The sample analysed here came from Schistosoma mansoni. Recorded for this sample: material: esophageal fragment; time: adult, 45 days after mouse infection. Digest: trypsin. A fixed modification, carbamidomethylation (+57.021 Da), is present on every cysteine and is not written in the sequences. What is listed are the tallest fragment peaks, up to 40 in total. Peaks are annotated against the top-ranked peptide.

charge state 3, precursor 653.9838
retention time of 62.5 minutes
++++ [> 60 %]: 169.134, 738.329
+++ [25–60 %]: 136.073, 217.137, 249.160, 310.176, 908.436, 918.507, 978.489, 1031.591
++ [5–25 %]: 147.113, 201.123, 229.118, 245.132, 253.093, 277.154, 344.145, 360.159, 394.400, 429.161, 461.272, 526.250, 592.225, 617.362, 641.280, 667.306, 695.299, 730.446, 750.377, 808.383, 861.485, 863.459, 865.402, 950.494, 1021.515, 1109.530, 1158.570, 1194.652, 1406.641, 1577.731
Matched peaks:
ion	m/z
immonium Y	136.073
y1	147.113
int DL-CO	201.123
a2	217.137
int DL	229.118
b2	245.132
int DH	253.093
y2	310.176
int DLD	344.145
b3	360.159
int PDTD	429.161
y4	526.250
int PDTDY	592.225
y5	641.280
y6	738.329
y8	908.436
y9	1021.515
b10	1109.530
y10	1158.570
Sequences that fit:
1. LMDLDVDHLGIPDTDYK (99%)
Elemental formula: C86H134N20O30S
Calculated monoisotopic mass: 1958.9295 Da
Precursor error: +0.0 ppm
Share of listed intensity explained: 49%
Backbone bonds with an ion: 11 of 16
Measured neutral mass: 1958.930 Da
Probably co-isolated: IYLGMLGVGTVGK/2 at m/z 654.37, with b2 277.154, y5 461.272, y7 617.362, y8 730.446, y9 861.485, y10 918.507, y11 1031.591, y12 1194.652